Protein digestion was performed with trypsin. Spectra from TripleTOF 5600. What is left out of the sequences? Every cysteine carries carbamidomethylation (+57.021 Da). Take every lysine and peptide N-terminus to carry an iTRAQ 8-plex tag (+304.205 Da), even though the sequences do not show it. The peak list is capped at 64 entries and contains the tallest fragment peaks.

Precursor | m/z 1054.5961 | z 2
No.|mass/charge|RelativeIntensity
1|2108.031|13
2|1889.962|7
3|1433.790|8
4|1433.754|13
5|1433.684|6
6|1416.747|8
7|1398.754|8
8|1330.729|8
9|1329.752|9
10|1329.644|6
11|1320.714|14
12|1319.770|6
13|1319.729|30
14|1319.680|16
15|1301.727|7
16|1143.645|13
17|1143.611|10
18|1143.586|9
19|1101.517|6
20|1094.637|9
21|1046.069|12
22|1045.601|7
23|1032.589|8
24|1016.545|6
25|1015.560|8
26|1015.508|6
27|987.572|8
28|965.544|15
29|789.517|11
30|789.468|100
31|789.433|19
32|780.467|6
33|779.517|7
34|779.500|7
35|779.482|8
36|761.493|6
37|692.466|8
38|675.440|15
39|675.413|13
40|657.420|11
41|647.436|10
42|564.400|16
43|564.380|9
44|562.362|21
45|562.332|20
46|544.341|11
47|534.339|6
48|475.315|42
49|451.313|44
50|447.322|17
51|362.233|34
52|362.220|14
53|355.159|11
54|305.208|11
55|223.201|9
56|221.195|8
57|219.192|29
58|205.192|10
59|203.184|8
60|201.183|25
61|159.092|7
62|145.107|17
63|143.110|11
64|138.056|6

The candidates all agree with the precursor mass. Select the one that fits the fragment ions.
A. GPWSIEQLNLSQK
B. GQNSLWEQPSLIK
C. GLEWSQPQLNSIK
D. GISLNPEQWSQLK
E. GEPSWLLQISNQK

GISLNPEQWSQLK, labeled D.

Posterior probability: 99%
Assignments:
y1	451.31
y2	564.40
y3	692.47
y4	779.50
y8	1319.73
y9	1433.75
b1	362.23
b2	475.32
b4	675.44
b5	789.47
b7	1015.56
b8	1143.65
b10	1416.75
y4-H2O	761.49
y8-H2O	1301.73
b3-H2O	544.34
b4-H2O	657.42
b10-H2O	1398.75
a2	447.32
a4	647.44
a7	987.57
precursor-H2O^2	1045.60
precursor-NH3^2	1046.07
internal-PEQ	355.16
imm W	159.09